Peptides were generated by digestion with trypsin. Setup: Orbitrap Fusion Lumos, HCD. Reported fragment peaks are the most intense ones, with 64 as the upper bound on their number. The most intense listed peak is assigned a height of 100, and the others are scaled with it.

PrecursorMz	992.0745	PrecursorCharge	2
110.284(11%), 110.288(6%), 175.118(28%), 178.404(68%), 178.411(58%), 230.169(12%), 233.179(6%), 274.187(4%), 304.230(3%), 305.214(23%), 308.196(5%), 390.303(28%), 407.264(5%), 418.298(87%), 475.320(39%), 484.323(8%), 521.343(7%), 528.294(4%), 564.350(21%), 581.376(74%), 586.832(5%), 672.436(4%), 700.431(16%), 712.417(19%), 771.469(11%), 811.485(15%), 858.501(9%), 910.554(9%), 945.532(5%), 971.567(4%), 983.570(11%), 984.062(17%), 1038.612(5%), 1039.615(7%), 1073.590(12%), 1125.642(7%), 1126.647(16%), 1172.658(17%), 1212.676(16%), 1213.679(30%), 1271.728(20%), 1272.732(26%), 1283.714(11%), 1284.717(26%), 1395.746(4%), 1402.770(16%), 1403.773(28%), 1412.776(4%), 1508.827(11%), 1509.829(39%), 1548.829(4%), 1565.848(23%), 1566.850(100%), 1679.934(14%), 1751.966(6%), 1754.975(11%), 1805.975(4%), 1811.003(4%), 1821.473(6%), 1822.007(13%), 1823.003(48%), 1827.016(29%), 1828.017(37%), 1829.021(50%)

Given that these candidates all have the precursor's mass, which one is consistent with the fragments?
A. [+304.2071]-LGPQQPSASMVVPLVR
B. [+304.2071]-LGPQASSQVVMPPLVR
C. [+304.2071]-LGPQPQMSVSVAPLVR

Choose B, [+304.2071]-LGPQASSQVVMPPLVR.

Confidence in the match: confident
Peak labels:
m/z 418.30: b1
m/z 581.38: y5
m/z 475.32: b2
m/z 390.30: a1
m/z 175.12: y1
m/z 1272.73: b10 isotope
m/z 1565.85: y15
m/z 305.21: cleaved tag
m/z 564.35: y5-17
m/z 1271.73: b10
m/z 712.42: y6
m/z 1172.66: b9
m/z 700.43: b4
m/z 1402.77: b11
m/z 1212.68: y11
m/z 811.49: y7
m/z 1073.59: b8
m/z 1508.83: y14
m/z 1283.71: y12
m/z 771.47: b5
m/z 858.50: b6
m/z 910.55: y8
m/z 484.32: y4
m/z 1125.64: y10
m/z 308.20: int(PPL)
m/z 1038.61: y9
m/z 407.26: int(PPLV)
m/z 945.53: b7
m/z 274.19: y2
m/z 672.44: a4
m/z 1548.83: y15-17